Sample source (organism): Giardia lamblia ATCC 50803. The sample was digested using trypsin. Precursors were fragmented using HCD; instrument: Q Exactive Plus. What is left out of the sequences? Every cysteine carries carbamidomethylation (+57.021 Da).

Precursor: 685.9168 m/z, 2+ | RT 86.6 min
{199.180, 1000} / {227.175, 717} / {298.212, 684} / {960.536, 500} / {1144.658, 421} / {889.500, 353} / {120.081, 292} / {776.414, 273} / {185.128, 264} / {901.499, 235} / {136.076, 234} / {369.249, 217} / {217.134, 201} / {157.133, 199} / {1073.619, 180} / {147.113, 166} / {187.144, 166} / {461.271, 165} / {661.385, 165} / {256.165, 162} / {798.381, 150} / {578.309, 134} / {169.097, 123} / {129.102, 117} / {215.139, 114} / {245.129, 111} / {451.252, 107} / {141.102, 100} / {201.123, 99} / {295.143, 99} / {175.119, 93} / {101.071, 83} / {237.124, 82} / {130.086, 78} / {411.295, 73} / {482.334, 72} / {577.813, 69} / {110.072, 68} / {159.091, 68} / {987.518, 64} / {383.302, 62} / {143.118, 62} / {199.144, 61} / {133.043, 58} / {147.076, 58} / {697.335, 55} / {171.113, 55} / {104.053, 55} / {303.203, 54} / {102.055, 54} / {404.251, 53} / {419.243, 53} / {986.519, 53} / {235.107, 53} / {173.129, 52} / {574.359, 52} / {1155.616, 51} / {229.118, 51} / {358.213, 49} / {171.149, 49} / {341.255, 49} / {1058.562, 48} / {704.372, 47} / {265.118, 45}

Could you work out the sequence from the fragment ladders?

From precursor m/z 685.9168 and charge 2+, the neutral mass comes to 1369.819 Da.

y series, read from the C-terminus, beginning at water plus a proton (19.018):
y1 147.113: +128.095 = K
y? 303.203: +156.090 = a gap, perhaps R, or G + V
y? 404.251: +101.048 = T
y? 461.271: +57.020 = G
y? 574.359: +113.088 = L/I
y? 661.385: +87.026 = S
y? 776.414: +115.029 = D
y? 889.500: +113.086 = L/I
y? 960.536: +71.036 = A
y? 1073.619: +113.083 = L/I
y? 1144.658: +71.039 = A
MH+ exceeds the last y ion by 226.17, corresponding to perhaps L/I + L/I

b ladder from the N-terminus, baseline proton = 1.007:
b2 227.175: +226.168 = perhaps L/I + L/I
b3 298.212: +71.037 = A
b4 411.295: +113.083 = L/I
b5 482.334: +71.039 = A

These singly charged ions give only part of the sequence: [gap 226.168]ALALDSLGT[gap 156.090]K. Any L could be I.

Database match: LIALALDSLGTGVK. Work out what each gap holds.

- LI: calculated 226.168, observed 226.168
- GV: calculated 156.090, observed 156.090
Whole peptide: calculated 1369.818 Da, measured 1369.819.

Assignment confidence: 99%
Fragment annotation: y1 (147.113), y3 (303.203), y4 (404.251), y5 (461.271), y6 (574.359), y7 (661.385), y8 (776.414), y9 (889.500), y10 (960.536), y11 (1073.619), y12 (1144.658), b2 (227.175), b3 (298.212), b4 (411.295), b5 (482.334), y1-H2O (129.102), y1-NH3 (130.086), a2 (199.180), a4 (383.302), internal-LG-CO (143.118), internal-IA-CO (157.133), internal-LG (171.113), internal-SL-CO (173.129), internal-IA (185.128), internal-SL (201.123), internal-LD (229.118), internal-ALA (256.165), internal-IALA (369.249)